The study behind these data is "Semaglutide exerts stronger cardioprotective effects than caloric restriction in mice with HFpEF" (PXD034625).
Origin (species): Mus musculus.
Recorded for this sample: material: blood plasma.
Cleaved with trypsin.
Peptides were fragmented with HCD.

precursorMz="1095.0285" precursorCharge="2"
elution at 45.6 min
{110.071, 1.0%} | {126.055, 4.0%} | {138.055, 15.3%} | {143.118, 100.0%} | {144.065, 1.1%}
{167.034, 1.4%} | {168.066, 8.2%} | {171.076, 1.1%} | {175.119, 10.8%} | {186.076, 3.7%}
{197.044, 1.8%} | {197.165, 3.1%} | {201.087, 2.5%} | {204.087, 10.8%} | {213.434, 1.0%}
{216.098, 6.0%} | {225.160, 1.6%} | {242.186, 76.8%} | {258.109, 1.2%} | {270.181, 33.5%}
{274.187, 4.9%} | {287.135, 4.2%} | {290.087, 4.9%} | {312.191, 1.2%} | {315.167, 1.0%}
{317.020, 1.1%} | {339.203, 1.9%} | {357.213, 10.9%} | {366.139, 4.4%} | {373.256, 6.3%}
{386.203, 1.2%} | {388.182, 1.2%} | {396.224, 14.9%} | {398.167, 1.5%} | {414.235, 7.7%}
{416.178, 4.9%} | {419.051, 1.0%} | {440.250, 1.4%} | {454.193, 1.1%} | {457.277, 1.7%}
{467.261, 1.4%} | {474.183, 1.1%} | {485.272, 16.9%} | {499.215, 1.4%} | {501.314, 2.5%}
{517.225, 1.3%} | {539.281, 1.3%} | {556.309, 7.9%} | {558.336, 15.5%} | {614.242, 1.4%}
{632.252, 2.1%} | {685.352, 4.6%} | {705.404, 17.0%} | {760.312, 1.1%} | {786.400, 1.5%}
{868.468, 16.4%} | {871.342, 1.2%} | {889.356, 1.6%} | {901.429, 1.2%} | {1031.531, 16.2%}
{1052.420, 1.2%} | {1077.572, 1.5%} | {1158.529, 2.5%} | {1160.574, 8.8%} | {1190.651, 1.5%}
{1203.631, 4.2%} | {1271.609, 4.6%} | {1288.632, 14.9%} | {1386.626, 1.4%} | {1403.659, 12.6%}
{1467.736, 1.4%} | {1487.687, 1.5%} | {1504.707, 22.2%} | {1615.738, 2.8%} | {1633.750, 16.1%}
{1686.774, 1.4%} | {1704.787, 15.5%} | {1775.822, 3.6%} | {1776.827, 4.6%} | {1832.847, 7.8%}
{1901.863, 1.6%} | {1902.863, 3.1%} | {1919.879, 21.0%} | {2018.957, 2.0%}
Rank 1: (cam)-IVSGAAETDQEYYFGQVVR, 60% or anything else, 40%
Precursor neutral mass: 2188.042 Da
Assignments: a1+ 143.118; y1+ 175.119; AE internal 201.087; SGA internal 216.098; a2+ 242.186; QE internal 258.109; b2+ 270.181; y2+ 274.187; SGAA internal 287.135; VSGA internal 315.167; b3-H2O+ 339.203; b3+ 357.213; y3+ 373.256; b4-H2O+ 396.224; b4+ 414.235; a5+ 457.277; b5-H2O+ 467.261; ETDQ internal 474.183; b5+ 485.272; y4+ 501.314; b6+ 556.309; y5+ 558.336; b7+ 685.352; y6+ 705.404; b8+ 786.400; y7+ 868.468; b9+ 901.429; y8+ 1031.531; b11+ 1158.529; y9+ 1160.574; y10-NH3+ 1271.609; y10+ 1288.632; y11-NH3+ 1386.626; y11+ 1403.659; y12-NH3+ 1487.687; y12+ 1504.707; y13-H2O+ 1615.738; y13+ 1633.750; y14-H2O+ 1686.774; y14+ 1704.787; y15+ 1775.822; y15+ iso1 1776.827; y16+ 1832.847; y17-H2O+ 1901.863; y17-NH3+ 1902.863; y17+ 1919.879; y18+ 2018.957